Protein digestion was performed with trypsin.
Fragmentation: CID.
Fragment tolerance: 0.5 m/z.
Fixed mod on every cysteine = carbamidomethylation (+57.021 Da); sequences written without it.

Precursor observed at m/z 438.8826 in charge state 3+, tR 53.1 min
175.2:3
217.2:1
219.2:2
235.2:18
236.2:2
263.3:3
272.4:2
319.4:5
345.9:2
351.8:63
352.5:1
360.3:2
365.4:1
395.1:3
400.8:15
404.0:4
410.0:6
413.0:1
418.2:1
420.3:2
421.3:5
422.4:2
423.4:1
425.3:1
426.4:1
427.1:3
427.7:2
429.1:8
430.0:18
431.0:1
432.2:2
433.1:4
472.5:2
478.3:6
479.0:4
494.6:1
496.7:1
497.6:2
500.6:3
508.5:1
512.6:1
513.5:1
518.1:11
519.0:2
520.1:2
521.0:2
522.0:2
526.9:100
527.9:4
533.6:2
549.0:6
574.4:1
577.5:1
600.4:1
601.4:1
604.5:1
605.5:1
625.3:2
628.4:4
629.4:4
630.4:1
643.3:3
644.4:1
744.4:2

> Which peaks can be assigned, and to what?
526.9 y_8²⁺, 351.8 y_8³⁺, 235.2 a_2, 400.8 y_9³⁺ or y_6-H2O²⁺, 518.1 y_8-H2O²⁺ or y_8-NH3²⁺, 478.3 y_7²⁺, 175.2 y_1

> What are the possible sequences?
- DFPHFQDRPR (0.99)

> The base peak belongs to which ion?
The m/z 526.9 peak is y_8²⁺, meaning the last 8 residues (PHFQDRPR), charge 2+.

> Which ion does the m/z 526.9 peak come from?
m/z 526.9 = y_8²⁺; the last 8 residues (PHFQDRPR), charge 2+.

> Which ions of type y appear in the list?
y1, y7 and y8.

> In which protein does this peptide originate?
Cytochrome P450 3A24 (A0A8W8KVE5), residues 105 to 114; number of other genes with the same peptide: 1.